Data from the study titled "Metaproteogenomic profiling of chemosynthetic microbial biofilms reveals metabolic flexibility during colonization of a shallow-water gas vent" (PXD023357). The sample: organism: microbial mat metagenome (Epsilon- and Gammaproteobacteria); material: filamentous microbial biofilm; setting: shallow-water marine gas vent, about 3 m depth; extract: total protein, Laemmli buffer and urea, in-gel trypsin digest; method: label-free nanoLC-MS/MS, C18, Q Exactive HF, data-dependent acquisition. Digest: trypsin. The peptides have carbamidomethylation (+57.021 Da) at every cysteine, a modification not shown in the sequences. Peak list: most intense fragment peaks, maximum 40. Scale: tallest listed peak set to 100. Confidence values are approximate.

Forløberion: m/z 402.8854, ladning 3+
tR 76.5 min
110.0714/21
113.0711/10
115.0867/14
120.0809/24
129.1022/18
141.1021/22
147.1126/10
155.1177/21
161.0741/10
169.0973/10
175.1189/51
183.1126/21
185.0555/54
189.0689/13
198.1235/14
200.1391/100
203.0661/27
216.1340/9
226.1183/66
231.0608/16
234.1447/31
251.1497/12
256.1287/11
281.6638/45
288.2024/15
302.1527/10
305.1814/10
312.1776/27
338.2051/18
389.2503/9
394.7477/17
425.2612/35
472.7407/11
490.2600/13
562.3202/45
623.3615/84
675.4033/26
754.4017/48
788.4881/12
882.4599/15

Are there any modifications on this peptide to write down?
Modifications to report: none.

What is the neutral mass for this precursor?
1205.634 Da. Working: subtract the proton mass 1.00728 from the m/z, then multiply by 3.

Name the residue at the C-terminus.
The residue is arginine (R).

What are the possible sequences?
NIPQMPHTLR
Match confidence: 0.99
Other candidates: none found

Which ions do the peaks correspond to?
110.0714 (Imm-H); 175.1189 (y1); 200.1391 (a2); 288.2024 (y2); 389.2503 (y3); 490.2600 (y8^2+); 623.3615 (y5); 754.4017 (y6); 882.4599 (y7)

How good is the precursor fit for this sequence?
m/z (calc) = 402.8852; error = +0.4 ppm.

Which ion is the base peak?
The ion a2 gives the peak at m/z 200.1391; it corresponds to the first 2 residues (NI), charge 1+, minus CO.

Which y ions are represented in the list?
y1, y2, y3, y5, y6, y7 and y8.